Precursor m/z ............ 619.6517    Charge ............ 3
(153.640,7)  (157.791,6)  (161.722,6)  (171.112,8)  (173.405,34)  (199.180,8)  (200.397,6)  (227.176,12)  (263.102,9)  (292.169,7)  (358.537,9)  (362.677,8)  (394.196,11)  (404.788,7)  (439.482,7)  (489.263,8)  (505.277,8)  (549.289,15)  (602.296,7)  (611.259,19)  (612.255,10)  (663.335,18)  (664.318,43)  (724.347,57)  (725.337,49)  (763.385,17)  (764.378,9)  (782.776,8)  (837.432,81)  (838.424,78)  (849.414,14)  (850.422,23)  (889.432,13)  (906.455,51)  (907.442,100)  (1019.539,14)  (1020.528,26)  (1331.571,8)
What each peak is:
m/z 171.112: int. LG
m/z 199.180: int. LL-CO
m/z 227.176: int. LL
m/z 362.677: b6++
m/z 549.289: y5
m/z 611.259: b5
m/z 664.318: y6
m/z 724.347: b6
m/z 763.385: y7
m/z 837.432: b7
m/z 850.422: y8
m/z 889.432: y9-H2O
m/z 907.442: y9
m/z 1020.528: y10
Interpretation: IHNMDLLLGSVN[Deamidated]SDLSK (98%)
PTMs: deamidation on N12
Molecular formula: C79H133N21O28S
Error: -0.9 ppm
Bonds covered: 8 of 16
From protein: Uncharacterized protein (FEAC_24890, A0A0D8FRP0)
Organism: Ferrimicrobium acidiphilum
Measured neutral mass: 1855.933 Da

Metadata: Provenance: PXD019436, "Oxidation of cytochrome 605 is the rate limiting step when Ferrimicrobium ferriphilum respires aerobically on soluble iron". Species sampled: Ferrimicrobium acidiphilum DSM 19497. Recorded for this sample: strain: DSM 19497; material: cells. Protease: trypsin. How were the spectra acquired? On Orbitrap Fusion, using HCD.